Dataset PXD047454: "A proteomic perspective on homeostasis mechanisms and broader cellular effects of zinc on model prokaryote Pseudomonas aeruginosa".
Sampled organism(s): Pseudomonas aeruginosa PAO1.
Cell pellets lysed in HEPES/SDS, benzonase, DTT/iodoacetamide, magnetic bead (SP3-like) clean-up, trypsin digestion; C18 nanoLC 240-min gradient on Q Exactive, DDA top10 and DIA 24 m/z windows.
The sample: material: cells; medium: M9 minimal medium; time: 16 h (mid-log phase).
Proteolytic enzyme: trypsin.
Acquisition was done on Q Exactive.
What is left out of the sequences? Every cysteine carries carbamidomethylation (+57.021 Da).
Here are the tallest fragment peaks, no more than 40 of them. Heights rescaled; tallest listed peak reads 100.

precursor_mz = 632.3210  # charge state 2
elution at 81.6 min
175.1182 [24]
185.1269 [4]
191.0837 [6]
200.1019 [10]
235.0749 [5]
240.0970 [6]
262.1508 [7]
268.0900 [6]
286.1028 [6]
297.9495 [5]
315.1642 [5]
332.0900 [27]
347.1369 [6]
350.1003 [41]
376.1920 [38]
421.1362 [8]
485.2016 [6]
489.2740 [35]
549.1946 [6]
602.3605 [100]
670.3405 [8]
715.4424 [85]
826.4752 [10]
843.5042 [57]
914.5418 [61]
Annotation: y1 175.1182 | internal-AQ 200.1019 | internal-SM(+15.99) 235.0749 | y2 262.1508 | b3-64 286.1028 | internal-INS 315.1642 | b3-18 332.0900 | internal-M(+15.99)AQ 347.1369 | b3 350.1003 | y3 376.1920 | b4 421.1362 | y4 489.2740 | b5 549.1946 | y5 602.3605 | y6 715.4424 | y7-17 826.4752 | y7 843.5042 | y8 914.5418
ID: DSM(+15.99)AQILINSR
Posterior probability: 0.99
Alternatives: none found
Modified residues: oxidation on M3
Elemental formula: C51H90N16O19S
Precursor mass error: -1.1 ppm
Explained intensity: 93%
Bonds covered: 8 of 10
From protein: Fumarate hydratase class I (PA4333, Q9HW68)
Protein positions: 46-56
Protein's organism: Pseudomonas aeruginosa
Precursor neutral mass: 1262.627 Da
Residues the ladder does not order: D1-M3